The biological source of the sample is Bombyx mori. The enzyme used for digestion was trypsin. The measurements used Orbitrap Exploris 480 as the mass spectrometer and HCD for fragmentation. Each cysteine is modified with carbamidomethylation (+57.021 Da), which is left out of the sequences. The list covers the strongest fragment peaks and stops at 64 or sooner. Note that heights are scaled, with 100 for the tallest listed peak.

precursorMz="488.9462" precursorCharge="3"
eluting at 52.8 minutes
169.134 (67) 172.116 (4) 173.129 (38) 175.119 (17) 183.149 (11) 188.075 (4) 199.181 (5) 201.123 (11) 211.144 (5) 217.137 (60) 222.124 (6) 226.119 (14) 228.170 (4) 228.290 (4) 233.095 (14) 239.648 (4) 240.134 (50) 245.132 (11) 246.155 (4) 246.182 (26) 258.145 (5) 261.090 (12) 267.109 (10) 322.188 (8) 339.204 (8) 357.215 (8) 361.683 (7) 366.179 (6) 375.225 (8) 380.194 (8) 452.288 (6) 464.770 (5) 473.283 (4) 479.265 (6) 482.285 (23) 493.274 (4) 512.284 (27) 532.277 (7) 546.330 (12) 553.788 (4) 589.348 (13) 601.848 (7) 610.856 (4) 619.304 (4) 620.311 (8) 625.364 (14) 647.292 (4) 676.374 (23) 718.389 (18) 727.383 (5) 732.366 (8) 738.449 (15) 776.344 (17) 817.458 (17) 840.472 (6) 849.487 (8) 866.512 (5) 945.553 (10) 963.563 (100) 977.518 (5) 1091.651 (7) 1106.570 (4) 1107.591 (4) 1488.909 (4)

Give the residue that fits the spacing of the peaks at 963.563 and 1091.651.
Spacing 128.088 -> lysine (K), residue mass 128.095.

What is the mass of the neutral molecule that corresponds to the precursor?
From (m/z − 1.00728) × 3 we get 1463.817 Da.

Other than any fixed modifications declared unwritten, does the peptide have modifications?
No modifications to list.

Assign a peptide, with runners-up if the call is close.
IMEKPQLLHEVK, 99%

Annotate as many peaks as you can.
217.137 = a2, 226.119 = int. PQ, 228.170 = y2-H2O, 233.095 = int. ME-CO, 240.134 = int. EK-H2O, 245.132 = b2, 246.182 = y2, 258.145 = int. EK, 261.090 = int. ME, 267.109 = int. HE, 339.204 = int. PQL, 357.215 = y3-H2O, 366.179 = int. HEV, 375.225 = y3, 380.194 = int. LHE, 452.288 = int. PQLL, 473.283 = y8-H2O 2+, 479.265 = int. LHEV, 482.285 = y8 2+, 493.274 = int. LLHE, 512.284 = y4, 546.330 = y9 2+, 589.348 = int. PQLLH, 601.848 = y10-H2O 2+, 610.856 = y10 2+, 625.364 = y5, 676.374 = y11 2+, 718.389 = int. PQLLHE, 727.383 = b6, 738.449 = y6, 840.472 = b7, 849.487 = y7-NH3, 866.512 = y7, 945.553 = y8-H2O, 963.563 = y8, 1091.651 = y9

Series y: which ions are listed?
y2, y3, y4, y5, y6, y7, y8, y9, y10 and y11.

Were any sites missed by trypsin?
There are none.